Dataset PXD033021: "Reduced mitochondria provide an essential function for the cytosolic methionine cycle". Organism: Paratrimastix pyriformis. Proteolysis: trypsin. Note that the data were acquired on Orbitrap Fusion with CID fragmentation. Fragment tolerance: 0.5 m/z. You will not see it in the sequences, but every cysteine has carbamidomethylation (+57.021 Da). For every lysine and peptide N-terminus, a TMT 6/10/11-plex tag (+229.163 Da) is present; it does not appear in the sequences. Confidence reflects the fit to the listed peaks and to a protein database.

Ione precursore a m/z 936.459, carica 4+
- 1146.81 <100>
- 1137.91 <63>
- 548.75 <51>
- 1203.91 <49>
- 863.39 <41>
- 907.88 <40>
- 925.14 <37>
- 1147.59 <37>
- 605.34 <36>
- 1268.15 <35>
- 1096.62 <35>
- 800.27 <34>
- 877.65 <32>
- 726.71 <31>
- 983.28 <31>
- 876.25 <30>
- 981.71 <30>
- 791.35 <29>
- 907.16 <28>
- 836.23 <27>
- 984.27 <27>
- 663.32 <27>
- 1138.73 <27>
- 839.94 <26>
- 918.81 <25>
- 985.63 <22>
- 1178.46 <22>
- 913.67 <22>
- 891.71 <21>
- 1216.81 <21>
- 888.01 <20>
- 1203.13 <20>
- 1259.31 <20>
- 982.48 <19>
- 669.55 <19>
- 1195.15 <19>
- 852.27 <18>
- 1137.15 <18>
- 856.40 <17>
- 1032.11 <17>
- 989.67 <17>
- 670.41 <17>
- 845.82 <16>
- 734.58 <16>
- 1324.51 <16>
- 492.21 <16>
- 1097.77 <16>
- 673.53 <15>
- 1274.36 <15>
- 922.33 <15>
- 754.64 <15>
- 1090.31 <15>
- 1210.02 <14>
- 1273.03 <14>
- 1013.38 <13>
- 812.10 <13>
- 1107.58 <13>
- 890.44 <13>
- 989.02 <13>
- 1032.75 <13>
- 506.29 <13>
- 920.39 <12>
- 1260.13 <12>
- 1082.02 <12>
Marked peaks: 791.35 [y13^2]; 876.25 [y15^2 +GL]; 981.71 [y17^2 +PI]; 1032.11 [y18^2 +T]; 726.71 [y19^3 +D]; 1146.81 [y20^2 +N]; 1203.13 [y21^2 +L]; 1324.51 [y23^2 +LE]; 836.23 [b6]; 983.28 [b7 +F]; 1096.62 [b8 +I]; 1137.91 [b19^2]; 1097.77 [b8 isotope]
ID: AADDAYFILELNDTPIGLLPTHEAEDYGYMR
Confidence: 90%
Could also be: n/a
Chemical formula: C166[13C]4H253N38[15N]O54S
Calculated monoisotopic mass: 3741.8075 Da
Explained intensity: 28%
Bond coverage: 11 of 30
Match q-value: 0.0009
Protein match: ATP-grasp domain-containing protein (PAPYR_3956, A0ABQ8UL09)
Position in protein: 309-339
Protein's organism: Paratrimastix pyriformis